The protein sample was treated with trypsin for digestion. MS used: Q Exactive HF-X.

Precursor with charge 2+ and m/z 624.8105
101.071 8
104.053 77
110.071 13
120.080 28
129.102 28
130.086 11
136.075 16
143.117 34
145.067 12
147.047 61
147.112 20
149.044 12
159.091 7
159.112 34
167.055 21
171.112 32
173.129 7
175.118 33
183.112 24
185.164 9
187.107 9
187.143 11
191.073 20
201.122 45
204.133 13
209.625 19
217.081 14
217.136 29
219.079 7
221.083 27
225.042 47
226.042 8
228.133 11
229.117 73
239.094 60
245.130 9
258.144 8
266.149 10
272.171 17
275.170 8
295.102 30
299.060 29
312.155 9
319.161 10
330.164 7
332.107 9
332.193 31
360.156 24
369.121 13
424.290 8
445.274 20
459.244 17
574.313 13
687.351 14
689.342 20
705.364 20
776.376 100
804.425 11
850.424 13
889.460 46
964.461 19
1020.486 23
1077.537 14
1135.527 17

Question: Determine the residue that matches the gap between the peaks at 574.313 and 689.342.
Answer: The distance between the peaks is 115.029, which fits the residue mass of aspartate (D), 115.027.

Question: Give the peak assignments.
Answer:
776.38: y7
104.05: imm(M)
229.12: b2
889.46: y8
201.12: a2
332.19: y3
129.10: y1-18
360.16: b3
1020.49: y9
147.11: y1
689.34: y6
445.27: y4
1135.53: y10
574.31: y5
130.09: y1-17
332.11: internal SDE
101.07: imm(Q)
258.14: y2-17
275.17: y2

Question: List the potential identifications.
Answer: LDMLSDELGQK (prob. 0.99)

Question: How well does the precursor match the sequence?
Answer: m/z (calc) = 624.8107; error = -0.2 ppm.

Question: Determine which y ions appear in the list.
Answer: y1, y2, y3, y4, y5, y6, y7, y8, y9 and y10.